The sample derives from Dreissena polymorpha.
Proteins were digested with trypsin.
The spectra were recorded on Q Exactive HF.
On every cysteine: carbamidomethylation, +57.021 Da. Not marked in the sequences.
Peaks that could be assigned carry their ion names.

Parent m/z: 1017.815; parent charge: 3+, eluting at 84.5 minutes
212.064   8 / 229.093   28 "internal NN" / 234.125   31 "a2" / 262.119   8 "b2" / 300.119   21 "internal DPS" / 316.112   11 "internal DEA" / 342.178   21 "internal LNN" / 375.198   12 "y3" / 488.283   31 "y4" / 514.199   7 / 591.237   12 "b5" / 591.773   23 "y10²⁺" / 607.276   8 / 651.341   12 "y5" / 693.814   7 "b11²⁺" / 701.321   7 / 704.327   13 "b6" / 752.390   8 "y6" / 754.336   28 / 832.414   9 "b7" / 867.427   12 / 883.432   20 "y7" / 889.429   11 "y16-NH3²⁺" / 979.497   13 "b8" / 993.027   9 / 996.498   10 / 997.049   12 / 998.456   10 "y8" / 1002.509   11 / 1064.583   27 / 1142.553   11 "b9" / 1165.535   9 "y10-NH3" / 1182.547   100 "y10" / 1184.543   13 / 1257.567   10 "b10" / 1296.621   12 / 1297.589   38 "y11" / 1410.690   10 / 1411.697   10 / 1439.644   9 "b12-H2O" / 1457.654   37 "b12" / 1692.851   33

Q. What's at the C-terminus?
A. Lysine, written K.

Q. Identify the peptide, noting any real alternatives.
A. NFEEALKFYDEAIALDPSDMTYLNNK
Assignment confidence: near certain

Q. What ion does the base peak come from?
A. It is y10 at m/z 1182.547: the last 10 residues (PSDMTYLNNK), charge 1+.